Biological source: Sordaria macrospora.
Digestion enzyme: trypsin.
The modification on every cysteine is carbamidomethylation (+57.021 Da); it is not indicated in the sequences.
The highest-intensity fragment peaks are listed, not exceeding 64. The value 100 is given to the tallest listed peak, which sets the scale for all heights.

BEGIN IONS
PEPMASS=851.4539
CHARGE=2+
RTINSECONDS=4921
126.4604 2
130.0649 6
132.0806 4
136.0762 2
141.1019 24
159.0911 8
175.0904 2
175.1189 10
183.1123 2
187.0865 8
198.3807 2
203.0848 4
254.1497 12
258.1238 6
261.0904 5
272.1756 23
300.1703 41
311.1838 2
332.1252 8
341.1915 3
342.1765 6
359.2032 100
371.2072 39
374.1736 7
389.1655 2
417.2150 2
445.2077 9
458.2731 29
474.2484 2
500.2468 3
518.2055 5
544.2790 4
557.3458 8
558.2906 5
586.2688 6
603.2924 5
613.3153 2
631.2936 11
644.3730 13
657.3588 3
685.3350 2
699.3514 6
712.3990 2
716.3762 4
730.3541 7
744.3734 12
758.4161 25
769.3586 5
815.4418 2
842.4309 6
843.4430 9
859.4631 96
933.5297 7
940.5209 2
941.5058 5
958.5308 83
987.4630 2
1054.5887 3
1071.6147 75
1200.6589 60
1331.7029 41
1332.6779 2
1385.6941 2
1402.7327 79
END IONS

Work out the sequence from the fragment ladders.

For precursor m/z 851.4539 and charge 2+: neutral mass 1700.893 Da.

y ions, from the C-terminus, starting at water plus a proton (19.018):
y1 175.1189: +156.1011 = R
y3 359.2032: +184.0843 = a gap that fits P + S (order open)
y4 458.2731: +99.0699 = V
y5 557.3458: +99.0727 = V
y6 644.3730: +87.0272 = S
y7 758.4161: +114.0431 = N
y8 859.4631: +101.0470 = T
y9 958.5308: +99.0677 = V
y10 1071.6147: +113.0839 = L/I
y11 1200.6589: +129.0442 = E
y12 1331.7029: +131.0440 = M
y13 1402.7327: +71.0298 = A
From the final y ion to the full peptide (MH+): 299.17 = a gap that fits L/I + W (order open)

b series | from N-terminus | start H+ (1.007):
b2 300.1703: +299.1630 = a gap that fits L/I + W (order open)
b3 371.2072: +71.0369 = A
b5 631.2936: +260.0864 = a gap that fits E + M (order open)
b6 744.3734: +113.0798 = L/I
b7 843.4430: +99.0696 = V

Partial sequence: (299.1630 Da)AMELVTNSVV(184.0843 Da)R. L is written for L/I.

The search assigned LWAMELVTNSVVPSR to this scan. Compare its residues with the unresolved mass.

299.1630 = LW (calculated 299.163)
184.0843 = PS (calculated 184.085)
Peptide mass: 1700.892 Da (calculated).

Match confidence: 99%
What each peak is:
- 175.1189: y1
- 359.2032: y3
- 458.2731: y4
- 557.3458: y5
- 644.3730: y6
- 758.4161: y7
- 859.4631: y8
- 958.5308: y9
- 1071.6147: y10
- 1200.6589: y11
- 1331.7029: y12
- 1402.7327: y13
- 300.1703: b2
- 371.2072: b3
- 631.2936: b5
- 744.3734: b6
- 843.4430: b7
- 341.1915: y3-H2O
- 342.1765: y3-NH3
- 842.4309: y8-NH3
- 940.5209: y9-H2O
- 941.5058: y9-NH3
- 1054.5887: y10-NH3
- 272.1756: a2
- 603.2924: a5
- 716.3762: a6
- 175.0904: internal AM-CO
- 203.0848: internal AM
- 258.1238: internal WA
- 261.0904: internal ME
- 332.1252: internal AME
- 374.1736: internal MEL
- 389.1655: internal WAM
- 445.2077: internal AMEL
- 518.2055: internal WAME
- 159.0911: imm(W)